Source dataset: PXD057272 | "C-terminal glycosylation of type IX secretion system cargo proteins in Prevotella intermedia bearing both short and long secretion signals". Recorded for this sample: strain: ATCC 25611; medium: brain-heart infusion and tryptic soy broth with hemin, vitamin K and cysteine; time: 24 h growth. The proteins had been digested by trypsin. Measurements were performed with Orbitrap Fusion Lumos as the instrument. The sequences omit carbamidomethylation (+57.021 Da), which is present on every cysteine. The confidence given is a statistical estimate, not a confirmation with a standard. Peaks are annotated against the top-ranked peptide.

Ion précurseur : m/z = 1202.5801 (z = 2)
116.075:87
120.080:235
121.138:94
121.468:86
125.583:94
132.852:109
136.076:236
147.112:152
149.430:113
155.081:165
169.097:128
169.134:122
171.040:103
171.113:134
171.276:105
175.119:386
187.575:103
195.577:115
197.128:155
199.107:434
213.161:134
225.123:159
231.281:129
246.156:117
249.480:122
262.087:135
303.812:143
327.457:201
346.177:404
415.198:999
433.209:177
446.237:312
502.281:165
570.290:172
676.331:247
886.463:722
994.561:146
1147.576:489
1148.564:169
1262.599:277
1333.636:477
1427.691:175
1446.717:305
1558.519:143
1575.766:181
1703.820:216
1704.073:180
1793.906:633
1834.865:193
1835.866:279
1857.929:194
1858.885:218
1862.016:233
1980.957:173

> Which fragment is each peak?
y1 +R	175.12
y4 +GVD	446.24
y6 +TE	676.33
y8 +PI	886.46
y10 +NF	1147.58
y11 +D	1262.60
y12 +A	1333.64
y13 +I	1446.72
y14 +E	1575.77
y15 +Q	1703.82
y16 +M	1834.87
b2 +GL	171.11
b6	570.29
imm(F)	120.08
y16 13C	1835.87

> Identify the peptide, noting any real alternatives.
{"GLDANVMQEIADNFPITEGVDR": "99%"}

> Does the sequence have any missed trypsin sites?
None were missed.

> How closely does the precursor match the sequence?
Calculation gives m/z 1202.5761, hence an error of +3.3 ppm.

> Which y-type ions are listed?
y1, y4, y6, y8, y10, y11, y12, y13, y14, y15 and y16.

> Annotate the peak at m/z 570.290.
Ion b6 is the peak at m/z 570.290: the first 6 residues (GLDANV), charge 1+.